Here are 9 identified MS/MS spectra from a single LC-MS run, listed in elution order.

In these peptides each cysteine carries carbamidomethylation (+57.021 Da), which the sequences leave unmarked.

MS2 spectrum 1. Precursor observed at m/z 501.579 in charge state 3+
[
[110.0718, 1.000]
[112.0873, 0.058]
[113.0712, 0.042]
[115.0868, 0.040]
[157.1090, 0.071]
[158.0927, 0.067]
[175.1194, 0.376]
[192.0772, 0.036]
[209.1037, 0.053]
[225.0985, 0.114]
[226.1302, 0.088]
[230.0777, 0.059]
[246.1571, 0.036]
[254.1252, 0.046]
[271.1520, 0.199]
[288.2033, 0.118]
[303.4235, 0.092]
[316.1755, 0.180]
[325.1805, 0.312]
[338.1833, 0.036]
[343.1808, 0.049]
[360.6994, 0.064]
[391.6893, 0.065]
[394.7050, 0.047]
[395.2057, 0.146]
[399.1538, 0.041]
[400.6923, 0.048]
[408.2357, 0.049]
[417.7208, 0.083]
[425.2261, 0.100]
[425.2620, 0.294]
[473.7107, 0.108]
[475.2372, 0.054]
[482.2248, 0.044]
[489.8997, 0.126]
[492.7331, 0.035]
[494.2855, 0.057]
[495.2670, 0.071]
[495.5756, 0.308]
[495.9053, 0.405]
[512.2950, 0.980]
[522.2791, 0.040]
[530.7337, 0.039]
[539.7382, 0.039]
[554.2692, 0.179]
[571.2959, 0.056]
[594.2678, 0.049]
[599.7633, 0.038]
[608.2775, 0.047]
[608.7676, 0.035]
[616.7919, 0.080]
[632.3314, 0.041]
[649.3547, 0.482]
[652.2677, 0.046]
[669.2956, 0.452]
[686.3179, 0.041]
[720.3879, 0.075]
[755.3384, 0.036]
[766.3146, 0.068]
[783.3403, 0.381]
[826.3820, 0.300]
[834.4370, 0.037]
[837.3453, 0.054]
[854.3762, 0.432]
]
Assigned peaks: y1+ +R at 175.1194, y2+ +L at 288.2033, y3+ +H at 425.2620, y4+ +S at 512.2950, y5+ +H at 649.3547, y5++ at 325.1805, y6+ +A at 720.3879, y6++ at 360.6994, y7+ +N at 834.4370, y7++ at 417.7208, y8++ +D at 475.2372, y11++ +PGE at 616.7919, b2+ +RN at 271.1520, b4+ +PG at 425.2261, b5+ +E at 554.2692, b6+ +D at 669.2956, b7+ +N at 783.3403, b8+ +A at 854.3762, b10++ +HS at 539.7382, y1-H2O+ at 157.1090, y1-NH3+ at 158.0927, y3-NH3+ at 408.2357, y4-H2O+ at 494.2855, y4-NH3+ at 495.2670, y5-NH3+ at 632.3314, y5-H2O++ at 316.1755, b2-NH3+ at 254.1252, b6-NH3+ at 652.2677, b7-NH3+ at 766.3146, b8-NH3+ at 837.3453, b10-H2O++ at 530.7337, a8+ at 826.3820, precursor-H2O+++ at 495.5756, precursor-NH3+++ at 495.9053, internal AH at 209.1037, internal HS at 225.0985, internal DN at 230.0777, internal SHL at 338.1833, internal PGED at 399.1538, Imm-H at 110.0718, Imm-R-NH3 at 112.0873
Sequence: RNPGEDNAHSHLR, 0.99

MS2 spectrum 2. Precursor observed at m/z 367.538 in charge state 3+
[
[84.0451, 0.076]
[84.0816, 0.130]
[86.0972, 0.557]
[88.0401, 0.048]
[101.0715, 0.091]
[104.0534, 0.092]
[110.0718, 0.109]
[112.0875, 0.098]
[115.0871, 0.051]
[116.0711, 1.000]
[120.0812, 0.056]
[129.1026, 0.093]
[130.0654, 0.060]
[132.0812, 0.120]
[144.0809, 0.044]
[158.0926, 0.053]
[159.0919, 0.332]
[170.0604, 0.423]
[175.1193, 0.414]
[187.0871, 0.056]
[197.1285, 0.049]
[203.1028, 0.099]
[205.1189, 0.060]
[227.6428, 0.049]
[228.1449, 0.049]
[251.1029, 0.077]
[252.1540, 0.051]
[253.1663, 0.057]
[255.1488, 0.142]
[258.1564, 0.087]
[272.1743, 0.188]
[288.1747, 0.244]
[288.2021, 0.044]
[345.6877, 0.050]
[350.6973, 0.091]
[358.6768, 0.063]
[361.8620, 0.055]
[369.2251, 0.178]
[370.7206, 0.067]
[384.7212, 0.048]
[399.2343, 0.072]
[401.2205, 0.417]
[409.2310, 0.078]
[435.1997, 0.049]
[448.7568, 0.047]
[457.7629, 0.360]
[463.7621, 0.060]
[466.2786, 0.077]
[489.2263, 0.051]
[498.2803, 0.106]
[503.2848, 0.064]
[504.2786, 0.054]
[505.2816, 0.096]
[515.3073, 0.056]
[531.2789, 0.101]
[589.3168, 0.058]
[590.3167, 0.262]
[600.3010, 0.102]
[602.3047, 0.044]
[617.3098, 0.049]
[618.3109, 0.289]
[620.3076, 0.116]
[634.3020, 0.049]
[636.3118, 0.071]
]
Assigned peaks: y1+ +R at 175.1193, y4+ +PSR at 515.3073, y4++ at 258.1564, y6++ +GQ at 350.6973, y8++ +IT at 457.7629, b3+ +WIT at 401.2205, y1-NH3+ at 158.0926, y4-NH3+ at 498.2803, y8-H2O++ at 448.7568, a2+ at 272.1743, precursor-NH3+++ at 361.8620, Imm-Q-NH3 at 84.0451, Imm-L/I at 86.0972, Imm-Q at 101.0715, Imm-R-NH3 at 112.0875, Imm-W at 159.0919
Sequence: WITGQPSRR, 0.95

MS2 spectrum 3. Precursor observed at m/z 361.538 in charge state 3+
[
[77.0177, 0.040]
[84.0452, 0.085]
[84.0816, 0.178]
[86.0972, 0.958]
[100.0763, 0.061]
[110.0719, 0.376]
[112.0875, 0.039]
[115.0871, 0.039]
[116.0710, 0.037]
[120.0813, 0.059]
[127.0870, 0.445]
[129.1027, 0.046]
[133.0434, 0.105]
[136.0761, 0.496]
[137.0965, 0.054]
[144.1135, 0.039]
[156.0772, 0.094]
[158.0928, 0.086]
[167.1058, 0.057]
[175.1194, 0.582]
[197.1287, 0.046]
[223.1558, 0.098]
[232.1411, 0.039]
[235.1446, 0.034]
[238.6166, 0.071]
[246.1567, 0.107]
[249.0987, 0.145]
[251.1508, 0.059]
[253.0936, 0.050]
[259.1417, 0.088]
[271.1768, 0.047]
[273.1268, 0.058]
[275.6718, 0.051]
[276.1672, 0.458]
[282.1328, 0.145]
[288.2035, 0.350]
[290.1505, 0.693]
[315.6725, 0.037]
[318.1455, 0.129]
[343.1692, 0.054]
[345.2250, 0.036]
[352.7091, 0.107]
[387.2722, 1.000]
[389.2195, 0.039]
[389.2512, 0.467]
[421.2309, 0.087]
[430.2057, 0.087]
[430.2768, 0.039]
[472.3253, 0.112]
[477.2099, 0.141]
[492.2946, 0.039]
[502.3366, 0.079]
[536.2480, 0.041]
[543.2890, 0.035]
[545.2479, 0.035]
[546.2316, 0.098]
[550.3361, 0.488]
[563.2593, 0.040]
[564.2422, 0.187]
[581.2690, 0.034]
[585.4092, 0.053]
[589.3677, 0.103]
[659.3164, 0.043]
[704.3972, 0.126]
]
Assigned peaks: y1+ +R at 175.1194, y2+ +T at 276.1672, y3+ +I at 389.2512, y4+ +L at 502.3366, y5+ +S at 589.3677, y6+ +D at 704.3972, y7++ +H at 421.2309, b5+ at 581.2690, y1-NH3+ at 158.0928, y2-NH3+ at 259.1417, b4-NH3+ at 477.2099, b4-H2O++ at 238.6166, b5-H2O+ at 563.2593, b5-NH3+ at 564.2422, b5-H2O++ at 282.1328, Imm-Q-NH3 at 84.0452, Imm-L/I at 86.0972, Imm-H at 110.0719, Imm-R-NH3 at 112.0875
Sequence: QIHDSLITR, 0.99

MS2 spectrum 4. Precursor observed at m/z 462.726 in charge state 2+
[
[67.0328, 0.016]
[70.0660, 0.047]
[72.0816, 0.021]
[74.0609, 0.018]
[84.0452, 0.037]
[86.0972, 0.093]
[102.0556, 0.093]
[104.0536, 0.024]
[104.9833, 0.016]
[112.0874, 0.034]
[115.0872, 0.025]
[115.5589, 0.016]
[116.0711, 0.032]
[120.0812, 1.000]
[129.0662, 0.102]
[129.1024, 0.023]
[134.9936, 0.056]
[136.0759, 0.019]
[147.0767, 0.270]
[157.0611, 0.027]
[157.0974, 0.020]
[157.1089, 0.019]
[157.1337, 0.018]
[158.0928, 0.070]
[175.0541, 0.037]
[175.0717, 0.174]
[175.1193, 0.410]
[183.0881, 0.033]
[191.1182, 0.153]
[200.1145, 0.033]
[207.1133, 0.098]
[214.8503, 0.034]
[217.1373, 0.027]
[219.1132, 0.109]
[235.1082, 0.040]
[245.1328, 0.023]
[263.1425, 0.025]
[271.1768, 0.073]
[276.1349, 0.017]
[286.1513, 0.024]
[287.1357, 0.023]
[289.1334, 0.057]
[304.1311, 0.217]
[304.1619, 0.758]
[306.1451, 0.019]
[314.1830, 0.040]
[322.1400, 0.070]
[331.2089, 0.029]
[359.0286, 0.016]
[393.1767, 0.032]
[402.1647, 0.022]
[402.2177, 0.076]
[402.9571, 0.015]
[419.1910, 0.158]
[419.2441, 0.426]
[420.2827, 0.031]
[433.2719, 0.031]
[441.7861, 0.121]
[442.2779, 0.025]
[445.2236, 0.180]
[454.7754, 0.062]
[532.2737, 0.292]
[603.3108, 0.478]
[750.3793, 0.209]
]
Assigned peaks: y1+ +R at 175.1193, y2+ +E at 304.1619, y3+ +D at 419.1910, y4+ +I at 532.2737, y5+ +A at 603.3108, y6+ +F at 750.3793, b2+ +SS at 175.0717, b3+ +F at 322.1400, b4+ +A at 393.1767, y1-H2O+ at 157.1089, y1-NH3+ at 158.0928, y2-H2O+ at 286.1513, y2-NH3+ at 287.1357, y3-NH3+ at 402.1647, b2-H2O+ at 157.0611, b3-H2O+ at 304.1311, a2+ at 147.0767, internal FA-CO at 191.1182, internal SF-CO at 207.1133, internal FA at 219.1132, internal SF at 235.1082, internal SFA at 306.1451, Imm-E-H2O at 84.0452, Imm-L/I at 86.0972, Imm-E at 102.0556, Imm-R-NH3 at 112.0874, Imm-F at 120.0812
Sequence: SSFAIDER, 0.99

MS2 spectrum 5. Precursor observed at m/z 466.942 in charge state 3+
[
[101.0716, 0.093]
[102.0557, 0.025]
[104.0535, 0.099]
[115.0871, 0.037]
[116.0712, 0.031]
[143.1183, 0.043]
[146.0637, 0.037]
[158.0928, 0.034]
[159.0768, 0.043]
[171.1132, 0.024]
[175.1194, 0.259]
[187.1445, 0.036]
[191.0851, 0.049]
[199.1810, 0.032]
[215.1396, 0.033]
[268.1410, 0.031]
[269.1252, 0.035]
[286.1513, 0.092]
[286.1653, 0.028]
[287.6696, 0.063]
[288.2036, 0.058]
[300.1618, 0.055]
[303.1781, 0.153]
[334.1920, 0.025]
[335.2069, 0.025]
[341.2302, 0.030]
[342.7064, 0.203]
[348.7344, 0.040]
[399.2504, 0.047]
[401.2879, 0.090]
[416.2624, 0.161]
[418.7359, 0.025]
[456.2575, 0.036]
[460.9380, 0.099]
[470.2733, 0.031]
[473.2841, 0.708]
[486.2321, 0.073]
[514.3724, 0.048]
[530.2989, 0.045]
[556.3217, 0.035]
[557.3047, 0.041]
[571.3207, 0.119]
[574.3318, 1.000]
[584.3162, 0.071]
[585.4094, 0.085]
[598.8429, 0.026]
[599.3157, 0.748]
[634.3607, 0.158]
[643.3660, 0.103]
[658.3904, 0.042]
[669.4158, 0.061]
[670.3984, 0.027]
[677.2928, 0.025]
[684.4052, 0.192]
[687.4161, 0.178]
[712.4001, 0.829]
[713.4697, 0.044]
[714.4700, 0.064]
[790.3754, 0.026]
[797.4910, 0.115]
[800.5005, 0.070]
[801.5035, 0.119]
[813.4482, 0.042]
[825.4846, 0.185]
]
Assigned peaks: y1+ +R at 175.1194, y2+ +Q at 303.1781, y3+ +L at 416.2624, y4+ +G at 473.2841, y5+ +T at 574.3318, y5++ at 287.6696, y6+ +L at 687.4161, y7+ +L at 800.5005, y11++ at 643.3660, b3+ +IAR at 341.2302, b4+ +E at 470.2733, b5+ +E at 599.3157, b5++ at 300.1618, b6+ +L at 712.4001, b7+ +L at 825.4846, y1-NH3+ at 158.0928, y2-NH3+ at 286.1513, y4-NH3+ at 456.2575, y5-H2O+ at 556.3217, y5-NH3+ at 557.3047, y6-H2O++ at 335.2069, y10-H2O++ at 598.8429, y11-H2O++ at 634.3607, a5+ at 571.3207, a6+ at 684.4052, a7+ at 797.4910, precursor-H2O+++ at 460.9380, internal GL-CO at 143.1183, internal TG at 159.0768, internal GL at 171.1132, internal LT-CO at 187.1445, internal LT at 215.1396, internal AREE at 486.2321, Imm-Q at 101.0716, Imm-E at 102.0557
Sequence: IAREELLTGLQR, 0.99

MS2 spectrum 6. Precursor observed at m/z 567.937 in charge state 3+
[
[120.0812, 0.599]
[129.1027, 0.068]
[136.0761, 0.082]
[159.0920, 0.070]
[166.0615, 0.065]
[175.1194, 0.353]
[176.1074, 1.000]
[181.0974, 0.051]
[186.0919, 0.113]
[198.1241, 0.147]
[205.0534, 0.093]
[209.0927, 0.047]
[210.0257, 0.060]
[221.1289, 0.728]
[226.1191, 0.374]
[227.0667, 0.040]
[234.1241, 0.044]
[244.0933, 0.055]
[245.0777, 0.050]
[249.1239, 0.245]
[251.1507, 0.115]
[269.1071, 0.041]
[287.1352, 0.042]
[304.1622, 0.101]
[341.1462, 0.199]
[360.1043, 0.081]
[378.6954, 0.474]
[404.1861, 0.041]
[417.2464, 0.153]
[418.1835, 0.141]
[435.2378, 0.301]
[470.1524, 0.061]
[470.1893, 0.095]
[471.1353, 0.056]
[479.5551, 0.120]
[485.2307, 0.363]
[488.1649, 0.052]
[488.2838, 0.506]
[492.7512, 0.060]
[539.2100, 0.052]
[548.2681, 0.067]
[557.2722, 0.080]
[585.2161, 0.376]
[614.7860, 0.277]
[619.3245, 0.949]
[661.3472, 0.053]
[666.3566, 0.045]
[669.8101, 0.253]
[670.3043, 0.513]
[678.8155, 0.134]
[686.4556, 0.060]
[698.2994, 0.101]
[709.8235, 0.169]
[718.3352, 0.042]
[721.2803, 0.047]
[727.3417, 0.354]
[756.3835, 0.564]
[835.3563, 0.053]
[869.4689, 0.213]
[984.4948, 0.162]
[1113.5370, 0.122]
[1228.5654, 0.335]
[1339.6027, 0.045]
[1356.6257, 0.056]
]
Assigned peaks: y1+ +R at 175.1194, y2+ +E at 304.1622, y3+ +I at 417.2464, y4+ +A at 488.2838, y5+ +M at 619.3245, y6+ +H at 756.3835, y6++ at 378.6954, y7+ +I at 869.4689, y7++ at 435.2378, y8+ +D at 984.4948, y8++ at 492.7512, y9+ +E at 1113.5370, y9++ at 557.2722, y10+ +D at 1228.5654, y10++ at 614.7860, y11+ +Q at 1356.6257, y11++ at 678.8155, y12++ +P at 727.3417, y12+++ at 485.2307, b2+ +FT at 249.1239, y2-NH3+ at 287.1352, y9-H2O++ at 548.2681, y11-NH3+ at 1339.6027, y11-H2O++ at 669.8101, y11-NH3++ at 670.3043, y12-H2O++ at 718.3352, a2+ at 221.1289, internal PQ-CO at 198.1241, internal PQ at 226.1191, internal DE-H2O at 227.0667, internal QD at 244.0933, internal DE at 245.0777, internal IH at 251.1507, internal HM at 269.1071, internal PQD at 341.1462, internal DED at 360.1043, internal PQDE at 470.1893, internal QDED at 488.1649, internal PQDED at 585.2161, internal PQDEDI at 698.2994, Imm-F at 120.0812
Sequence: FTPQDEDIHMAIER, 0.99

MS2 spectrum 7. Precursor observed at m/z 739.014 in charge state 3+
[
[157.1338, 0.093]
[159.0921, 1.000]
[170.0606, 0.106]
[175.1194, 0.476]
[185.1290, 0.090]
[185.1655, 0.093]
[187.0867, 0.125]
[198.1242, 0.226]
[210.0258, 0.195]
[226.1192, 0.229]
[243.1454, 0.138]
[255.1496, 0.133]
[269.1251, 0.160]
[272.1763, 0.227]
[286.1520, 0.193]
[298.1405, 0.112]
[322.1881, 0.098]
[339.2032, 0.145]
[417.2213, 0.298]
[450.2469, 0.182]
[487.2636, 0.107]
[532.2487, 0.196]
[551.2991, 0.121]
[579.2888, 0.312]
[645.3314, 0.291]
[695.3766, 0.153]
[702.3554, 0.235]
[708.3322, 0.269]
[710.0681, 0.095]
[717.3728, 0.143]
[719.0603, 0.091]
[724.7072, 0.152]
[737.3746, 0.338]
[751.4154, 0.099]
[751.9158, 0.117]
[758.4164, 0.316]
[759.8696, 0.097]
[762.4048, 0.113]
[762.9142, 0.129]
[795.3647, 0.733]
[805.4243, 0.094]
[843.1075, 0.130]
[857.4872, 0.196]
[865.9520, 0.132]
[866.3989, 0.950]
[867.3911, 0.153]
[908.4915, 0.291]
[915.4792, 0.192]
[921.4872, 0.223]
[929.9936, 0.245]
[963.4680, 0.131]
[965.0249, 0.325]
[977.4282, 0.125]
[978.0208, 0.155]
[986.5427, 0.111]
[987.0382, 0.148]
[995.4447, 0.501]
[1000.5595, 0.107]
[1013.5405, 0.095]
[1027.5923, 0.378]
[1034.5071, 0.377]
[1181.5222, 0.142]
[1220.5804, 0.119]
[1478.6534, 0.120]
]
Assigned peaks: y1+ +R at 175.1194, y2+ +F at 322.1881, y3+ +Q at 450.2469, y4+ +E at 579.2888, y5+ +E at 708.3322, y6+ +S at 795.3647, y7+ +A at 866.3989, y8+ +E at 995.4447, y9+ +W at 1181.5222, y12+ +PEA at 1478.6534, b6+ at 737.3746, b8+ +PE at 963.4680, b9+ +A at 1034.5071, b10+ +W at 1220.5804, y8-H2O+ at 977.4282, a2+ at 272.1763, internal APE at 298.1405, Imm-W at 159.0921
Sequence: WLQTHAPEAWEASEEQFR, 0.99

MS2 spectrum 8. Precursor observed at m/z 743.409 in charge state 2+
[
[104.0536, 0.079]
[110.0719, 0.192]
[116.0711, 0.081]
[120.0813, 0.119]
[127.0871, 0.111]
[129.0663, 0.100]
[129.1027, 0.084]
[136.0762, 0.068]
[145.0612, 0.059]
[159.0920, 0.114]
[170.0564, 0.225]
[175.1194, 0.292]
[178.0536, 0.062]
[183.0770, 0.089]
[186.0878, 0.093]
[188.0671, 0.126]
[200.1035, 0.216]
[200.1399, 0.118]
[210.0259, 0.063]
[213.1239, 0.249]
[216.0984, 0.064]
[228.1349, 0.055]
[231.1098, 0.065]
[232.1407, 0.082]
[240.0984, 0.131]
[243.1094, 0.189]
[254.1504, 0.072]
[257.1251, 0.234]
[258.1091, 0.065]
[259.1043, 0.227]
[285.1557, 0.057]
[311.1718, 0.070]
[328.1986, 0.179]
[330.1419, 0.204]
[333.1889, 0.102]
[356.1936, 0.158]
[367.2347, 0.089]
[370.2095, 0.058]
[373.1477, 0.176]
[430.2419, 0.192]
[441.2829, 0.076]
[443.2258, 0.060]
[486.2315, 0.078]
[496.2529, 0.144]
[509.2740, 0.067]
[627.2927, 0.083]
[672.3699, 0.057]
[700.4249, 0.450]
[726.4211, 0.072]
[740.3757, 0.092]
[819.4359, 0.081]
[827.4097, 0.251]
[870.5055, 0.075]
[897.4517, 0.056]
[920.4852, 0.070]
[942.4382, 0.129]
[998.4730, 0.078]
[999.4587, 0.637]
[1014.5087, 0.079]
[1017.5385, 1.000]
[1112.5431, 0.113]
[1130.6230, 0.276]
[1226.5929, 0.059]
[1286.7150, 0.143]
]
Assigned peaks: y1+ +R at 175.1194, y3+ +SA at 333.1889, y4+ +P at 430.2419, y6+ +IE at 672.3699, y7+ +F at 819.4359, y8+ +T at 920.4852, y9+ +P at 1017.5385, y9++ at 509.2740, y10+ +L at 1130.6230, y12+ +GV at 1286.7150, b2+ +AQ at 200.1035, b3+ +G at 257.1251, b4+ +V at 356.1936, b2-NH3+ at 183.0770, b3-NH3+ at 240.0984, a4+ at 328.1986, internal QGV at 285.1557, internal GVLP at 367.2347, Imm-F at 120.0813
Sequence: AQGVLPTFIEPSAR, 0.99

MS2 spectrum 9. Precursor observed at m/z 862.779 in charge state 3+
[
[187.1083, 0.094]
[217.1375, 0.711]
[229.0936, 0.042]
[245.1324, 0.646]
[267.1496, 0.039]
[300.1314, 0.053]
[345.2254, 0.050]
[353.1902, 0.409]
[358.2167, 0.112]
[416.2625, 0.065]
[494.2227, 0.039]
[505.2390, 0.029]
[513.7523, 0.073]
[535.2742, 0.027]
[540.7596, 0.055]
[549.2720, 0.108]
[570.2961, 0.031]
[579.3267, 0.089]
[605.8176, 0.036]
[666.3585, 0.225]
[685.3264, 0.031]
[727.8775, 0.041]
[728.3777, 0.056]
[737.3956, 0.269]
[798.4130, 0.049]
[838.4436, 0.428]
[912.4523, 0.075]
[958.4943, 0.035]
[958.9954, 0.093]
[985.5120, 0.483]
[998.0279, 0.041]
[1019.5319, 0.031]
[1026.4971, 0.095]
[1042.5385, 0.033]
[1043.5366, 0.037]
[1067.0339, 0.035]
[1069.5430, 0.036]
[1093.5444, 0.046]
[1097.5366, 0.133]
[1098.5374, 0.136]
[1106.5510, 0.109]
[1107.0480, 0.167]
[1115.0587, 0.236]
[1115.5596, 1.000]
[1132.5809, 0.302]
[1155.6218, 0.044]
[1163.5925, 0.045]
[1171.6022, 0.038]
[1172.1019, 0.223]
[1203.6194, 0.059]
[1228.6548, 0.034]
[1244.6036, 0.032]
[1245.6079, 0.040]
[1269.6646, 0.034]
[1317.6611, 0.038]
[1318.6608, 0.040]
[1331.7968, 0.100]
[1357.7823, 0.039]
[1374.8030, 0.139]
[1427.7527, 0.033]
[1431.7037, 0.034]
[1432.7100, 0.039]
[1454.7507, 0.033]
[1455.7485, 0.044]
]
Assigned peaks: y3+ +GLR at 345.2254, y4+ +A at 416.2625, y5+ +Y at 579.3267, y6+ +S at 666.3585, y7+ +A at 737.3956, y8+ +T at 838.4436, y9+ +F at 985.5120, y10+ +F at 1132.5809, y11+ +A at 1203.6194, y12+ +N at 1317.6611, y13+ +N at 1431.7037, y17++ at 958.4943, y20++ +PTD at 1115.0587, y21++ +L at 1171.6022, b2+ +ML at 245.1324, b3+ +L at 358.2167, b9+ at 1042.5385, b10+ +L at 1155.6218, b11+ +N at 1269.6646, b13+ +NA at 1454.7507, b13++ at 727.8775, y10-NH3+ at 1115.5596, y20-NH3++ at 1106.5510, a2+ at 217.1375, internal NN at 229.0936, internal NNA at 300.1314, internal PTDRNT at 685.3264, b13++ M+1 at 728.3777, b9+ M+1 at 1043.5366, y20-NH3++ M+1 at 1107.0480, y12+ M+1 at 1318.6608, y13+ M+1 at 1432.7100, b13+ M+1 at 1455.7485
Sequence: MLLPTDRNTLNNAFFTASYAGLR, 0.99

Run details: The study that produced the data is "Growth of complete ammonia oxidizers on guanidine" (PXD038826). The biological source of the sample is Candidatus Nitrospira inopinata. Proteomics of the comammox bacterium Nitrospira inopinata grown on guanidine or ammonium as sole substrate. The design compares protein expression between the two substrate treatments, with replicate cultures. Digested with trypsin. Acquisition details: instrument Q Exactive HF, fragmentation HCD.